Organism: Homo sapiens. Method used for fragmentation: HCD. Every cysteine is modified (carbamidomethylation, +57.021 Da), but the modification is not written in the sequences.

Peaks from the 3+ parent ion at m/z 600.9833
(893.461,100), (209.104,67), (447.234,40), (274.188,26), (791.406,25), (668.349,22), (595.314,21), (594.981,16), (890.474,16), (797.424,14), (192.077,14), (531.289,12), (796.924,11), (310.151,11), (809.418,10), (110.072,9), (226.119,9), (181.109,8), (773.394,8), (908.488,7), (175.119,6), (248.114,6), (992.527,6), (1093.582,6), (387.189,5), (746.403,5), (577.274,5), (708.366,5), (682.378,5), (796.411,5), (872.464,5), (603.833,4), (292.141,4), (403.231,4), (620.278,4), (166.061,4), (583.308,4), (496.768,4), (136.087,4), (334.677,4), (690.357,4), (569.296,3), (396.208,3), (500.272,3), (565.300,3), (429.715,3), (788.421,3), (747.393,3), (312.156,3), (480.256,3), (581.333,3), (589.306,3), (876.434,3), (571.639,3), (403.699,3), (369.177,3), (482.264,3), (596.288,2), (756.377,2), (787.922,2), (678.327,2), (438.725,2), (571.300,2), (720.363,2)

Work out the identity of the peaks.
y1 +R 175.119, y2 +V 274.188, y3 +E 403.231, y4 +Q 531.289, y5 +H 668.349, y5^2 334.677, y6 +Q 796.411, y7 +P 893.461, y7^2 447.234, y8 +V 992.527, y8^2 496.768, y9 +T 1093.582, y10^2 +L 603.833, y13^2 +GLD 746.403, y14^2 +T 796.924, b2 +AH 209.104, b3 +T 310.151, b5 +GL 480.256, b7 +DL 708.366, b8 +T 809.418, b9 +V 908.488, y7-NH3 876.434, y7-NH3^2 438.725, y14-H2O^2 787.922, b3-H2O 292.141, b6-H2O 577.274, b7-H2O 690.357, b8-H2O 791.406, b8-H2O^2 396.208, b9-H2O 890.474, a2 181.109, p-H2O^3 594.981, p-NH3^3 595.314, int(PQ) 226.119, int(TGLD) 387.189, int(PQHQE) 620.278, immonium H 110.072, y14-H2O^2+i 788.421, y14^2+i 797.424

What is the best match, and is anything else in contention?
AHTGLDLTVPQHQEVR
Probability: 0.99

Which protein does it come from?
HCLS1-binding protein 3 (HS1BP3, Q53T59), residues 16 to 31.